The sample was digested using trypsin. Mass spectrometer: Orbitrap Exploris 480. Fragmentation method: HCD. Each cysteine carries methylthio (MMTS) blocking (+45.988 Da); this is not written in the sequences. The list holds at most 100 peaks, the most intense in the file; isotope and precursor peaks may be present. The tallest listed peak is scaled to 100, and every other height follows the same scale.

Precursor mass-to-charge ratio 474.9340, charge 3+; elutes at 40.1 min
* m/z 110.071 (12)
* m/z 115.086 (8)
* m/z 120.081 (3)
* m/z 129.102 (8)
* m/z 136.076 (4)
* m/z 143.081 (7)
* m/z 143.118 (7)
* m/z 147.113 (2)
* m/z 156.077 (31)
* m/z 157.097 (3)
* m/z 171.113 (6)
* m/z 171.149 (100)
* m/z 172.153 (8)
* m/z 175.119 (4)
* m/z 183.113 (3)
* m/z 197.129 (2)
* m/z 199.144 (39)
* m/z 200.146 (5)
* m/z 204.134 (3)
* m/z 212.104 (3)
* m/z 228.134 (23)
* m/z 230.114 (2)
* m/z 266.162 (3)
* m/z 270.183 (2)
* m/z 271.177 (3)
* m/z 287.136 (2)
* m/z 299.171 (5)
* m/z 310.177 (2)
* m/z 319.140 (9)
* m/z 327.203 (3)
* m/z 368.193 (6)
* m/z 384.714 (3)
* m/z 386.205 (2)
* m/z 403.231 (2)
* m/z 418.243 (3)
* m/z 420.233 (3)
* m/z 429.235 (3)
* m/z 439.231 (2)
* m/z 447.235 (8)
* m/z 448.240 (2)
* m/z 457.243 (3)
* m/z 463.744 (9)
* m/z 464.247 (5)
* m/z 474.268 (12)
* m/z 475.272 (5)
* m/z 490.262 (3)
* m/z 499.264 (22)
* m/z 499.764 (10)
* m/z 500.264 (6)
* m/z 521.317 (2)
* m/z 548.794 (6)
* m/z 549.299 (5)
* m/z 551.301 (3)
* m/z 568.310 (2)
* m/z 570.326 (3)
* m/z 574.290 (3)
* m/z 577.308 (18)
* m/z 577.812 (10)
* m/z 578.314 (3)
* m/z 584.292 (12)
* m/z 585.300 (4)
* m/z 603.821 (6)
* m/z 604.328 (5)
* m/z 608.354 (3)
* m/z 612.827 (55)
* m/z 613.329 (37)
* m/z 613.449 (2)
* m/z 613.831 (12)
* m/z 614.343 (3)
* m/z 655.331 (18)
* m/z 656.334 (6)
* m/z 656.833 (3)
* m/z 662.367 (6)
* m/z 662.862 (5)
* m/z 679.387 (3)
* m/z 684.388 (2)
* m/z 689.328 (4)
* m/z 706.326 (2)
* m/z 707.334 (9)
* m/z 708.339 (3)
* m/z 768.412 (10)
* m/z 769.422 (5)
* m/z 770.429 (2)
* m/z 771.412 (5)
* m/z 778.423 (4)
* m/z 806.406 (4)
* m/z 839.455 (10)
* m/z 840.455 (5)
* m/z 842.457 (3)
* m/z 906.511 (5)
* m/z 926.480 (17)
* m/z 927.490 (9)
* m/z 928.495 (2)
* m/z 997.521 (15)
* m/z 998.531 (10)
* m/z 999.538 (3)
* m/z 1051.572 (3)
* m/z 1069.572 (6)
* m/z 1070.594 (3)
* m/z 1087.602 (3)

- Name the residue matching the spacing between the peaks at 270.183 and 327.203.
  The interval measures 57.020 and matches glycine (G), residue mass 57.021.

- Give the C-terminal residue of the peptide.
  H, that is, histidine.

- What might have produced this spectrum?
  VVAGVASALAHKYH [very high]

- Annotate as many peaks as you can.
  - 156.08: y1
- 319.14: y2
- 447.24: y3
- 584.29: y4
- 655.33: y5
- 768.41: y6
- 384.71: y6^2
- 839.46: y7
- 420.23: y7^2
- 926.48: y8
- 463.74: y8^2
- 997.52: y9
- 499.26: y9^2
- 548.79: y10^2
- 577.31: y11^2
- 612.83: y12^2
- 662.37: y13^2
- 199.14: b2
- 270.18: b3
- 327.20: b4
- 490.26: y9-18^2
- 568.31: y11-18^2
- 603.82: y12-18^2
- 171.15: a2
- 129.10: int(GV-28)
- 143.12: int(VA-28)
- 157.10: int(GV)
- 171.11: int(VA)
- 212.10: int(ASA-18)
- 228.13: int(VAG)
- 230.11: int(ASA)
- 266.16: int(HK)
- 299.17: int(AGVA)
- 500.26: int(AHKY)
- 110.07: H immonium
- 136.08: Y immonium
- 172.15: a2 isotope
- 200.15: b2 isotope
- 448.24: y3 isotope
- 464.25: y8^2 isotope
- 499.76: y9^2 isotope
- 549.30: y10^2 isotope
- 577.81: y11^2 isotope
- 578.31: y11^2 2nd isotope
- 585.30: y4 isotope
- 604.33: y12-18^2 isotope
- 613.33: y12^2 isotope
- 613.83: y12^2 2nd isotope
- 656.33: y5 isotope
- 662.86: y13^2 isotope
- 769.42: y6 isotope
- 770.43: y6 2nd isotope
- 840.46: y7 isotope
- 927.49: y8 isotope
- 928.50: y8 2nd isotope
- 998.53: y9 isotope
- 999.54: y9 2nd isotope

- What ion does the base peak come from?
  The identity of the m/z 171.149 peak is a2: the first 2 residues (VV), charge 1+, minus CO.